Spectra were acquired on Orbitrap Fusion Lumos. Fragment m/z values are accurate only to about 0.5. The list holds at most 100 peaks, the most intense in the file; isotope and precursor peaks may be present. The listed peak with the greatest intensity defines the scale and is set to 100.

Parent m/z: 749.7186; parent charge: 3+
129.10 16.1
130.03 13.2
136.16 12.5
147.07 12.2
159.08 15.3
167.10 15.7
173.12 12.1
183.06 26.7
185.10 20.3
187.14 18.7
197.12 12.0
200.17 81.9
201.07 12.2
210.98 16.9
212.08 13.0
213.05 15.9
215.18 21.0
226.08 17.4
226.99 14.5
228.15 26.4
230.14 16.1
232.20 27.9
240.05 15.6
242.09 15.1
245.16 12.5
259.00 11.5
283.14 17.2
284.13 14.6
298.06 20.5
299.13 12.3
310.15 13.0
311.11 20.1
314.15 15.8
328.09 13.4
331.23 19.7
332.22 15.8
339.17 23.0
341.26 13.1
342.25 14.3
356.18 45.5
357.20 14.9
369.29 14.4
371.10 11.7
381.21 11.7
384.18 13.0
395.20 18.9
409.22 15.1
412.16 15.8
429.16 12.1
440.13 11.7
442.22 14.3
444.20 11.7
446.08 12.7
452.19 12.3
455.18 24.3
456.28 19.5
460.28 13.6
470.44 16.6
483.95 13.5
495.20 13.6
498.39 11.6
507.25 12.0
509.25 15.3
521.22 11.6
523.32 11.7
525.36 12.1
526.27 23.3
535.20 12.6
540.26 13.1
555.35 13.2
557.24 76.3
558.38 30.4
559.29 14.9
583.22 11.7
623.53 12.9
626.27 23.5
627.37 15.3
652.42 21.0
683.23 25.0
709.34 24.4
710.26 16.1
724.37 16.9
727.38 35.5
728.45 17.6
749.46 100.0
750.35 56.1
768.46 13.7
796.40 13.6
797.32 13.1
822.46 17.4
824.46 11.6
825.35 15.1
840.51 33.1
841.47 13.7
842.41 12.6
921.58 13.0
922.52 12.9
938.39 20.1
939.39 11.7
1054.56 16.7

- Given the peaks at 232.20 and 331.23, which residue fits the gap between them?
  The match is valine (V): gap 99.03, residue mass 99.07.

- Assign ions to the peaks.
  [(232.20, "y2"), (331.23, "y3"), (460.28, "y4"), (557.24, "y5"), (724.37, "y6"), (825.35, "y7"), (938.39, "y8"), (228.15, "b2"), (356.18, "b3"), (455.18, "b4"), (526.27, "b5"), (768.46, "b7"), (442.22, "y4-H2O"), (540.26, "y5-NH3"), (626.27, "y6-H3PO4"), (727.38, "y7-H3PO4"), (840.51, "y8-H3PO4"), (1054.56, "y10-H3PO4"), (339.17, "b3-NH3"), (509.25, "b5-NH3"), (200.17, "a2"), (357.20, "b3 13C"), (558.38, "y5 13C"), (728.45, "y7-H3PO4 13C"), (841.47, "y8-H3PO4 13C"), (939.39, "y8 13C")]

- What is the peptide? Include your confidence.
  1. NLQVALEQAQTILTS(ph)PEVGR (98%)

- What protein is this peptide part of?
  Nesprin-1 (Syne1, Q6ZWR6), residues 5641 to 5660.

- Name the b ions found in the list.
  b2, b3, b4, b5 and b7.

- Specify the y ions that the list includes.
  y2, y3, y4, y5, y6, y7 and y8.

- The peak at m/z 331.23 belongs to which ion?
  The signal at m/z 331.23 is annotated y3: the last 3 residues (VGR), charge 1+.